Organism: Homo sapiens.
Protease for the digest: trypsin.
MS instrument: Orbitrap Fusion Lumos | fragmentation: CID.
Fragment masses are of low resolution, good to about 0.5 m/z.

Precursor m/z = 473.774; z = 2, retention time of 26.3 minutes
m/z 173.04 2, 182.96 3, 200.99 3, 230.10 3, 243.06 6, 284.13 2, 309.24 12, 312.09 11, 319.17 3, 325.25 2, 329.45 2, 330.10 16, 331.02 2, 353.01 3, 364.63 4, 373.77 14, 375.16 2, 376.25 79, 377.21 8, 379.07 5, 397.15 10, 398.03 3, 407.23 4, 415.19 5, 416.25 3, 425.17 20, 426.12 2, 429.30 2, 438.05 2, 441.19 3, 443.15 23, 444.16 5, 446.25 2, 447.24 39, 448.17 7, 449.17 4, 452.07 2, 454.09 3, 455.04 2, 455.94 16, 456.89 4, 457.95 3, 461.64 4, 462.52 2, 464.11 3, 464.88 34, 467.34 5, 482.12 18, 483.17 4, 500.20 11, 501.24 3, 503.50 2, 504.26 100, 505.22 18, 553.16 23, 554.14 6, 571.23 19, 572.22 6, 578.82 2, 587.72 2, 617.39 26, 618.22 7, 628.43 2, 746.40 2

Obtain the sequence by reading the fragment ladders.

Precursor m/z 473.774 at 2+ works out to 945.533 Da neutral mass.

y ladder from the C-terminus, baseline water + proton = 19.018:
y1 376.25: +357.23 = K(+229.16)
y2 447.24: +70.99 = A
y3 504.26: +57.02 = G
y4 617.39: +113.13 = L/I
y5 746.40: +129.01 = E
Step from the last y ion to MH+: 200.14 = a mass that would fit A + E, or L/I + S, or T + V

Take a proton (1.007) as the start and read the b series from the N-terminus:
b2 200.99: +199.98 = a mass that would fit A + E, or L/I + S, or T + V
b3 330.10: +129.11 = E
b4 443.15: +113.05 = L/I
b5 500.20: +57.05 = G
b6 571.23: +71.03 = A
From: last b ion; to: whole peptide (MH+ - H2O); difference: 357.30 = K(+229.16)

The steps fix <199.98>ELGAK[TMT6plex], where a mass stands for residues that they leave open. I and L are not distinguished.

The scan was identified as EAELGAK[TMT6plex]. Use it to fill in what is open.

Gap 199.98 -> EA (200.080)
Total: 945.533 Da calculated, 945.533 Da from the precursor.

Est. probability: 0.98
Explained peaks:
376.25 y1
447.24 y2
504.26 y3
617.39 y4
309.24 y4++
746.40 y5
373.77 y5++
200.99 b2
330.10 b3
443.15 b4
500.20 b5
571.23 b6
429.30 y2-H2O
182.96 b2-H2O
312.09 b3-H2O
425.17 b4-H2O
482.12 b5-H2O
553.16 b6-H2O
173.04 a2
415.19 a4
464.88 precursor-H2O++
377.21 y1 isotope
426.12 b4-H2O isotope
444.16 b4 isotope
448.17 y2 isotope
483.17 b5-H2O isotope
501.24 b5 isotope
505.22 y3 isotope
554.14 b6-H2O isotope
572.22 b6 isotope
618.22 y4 isotope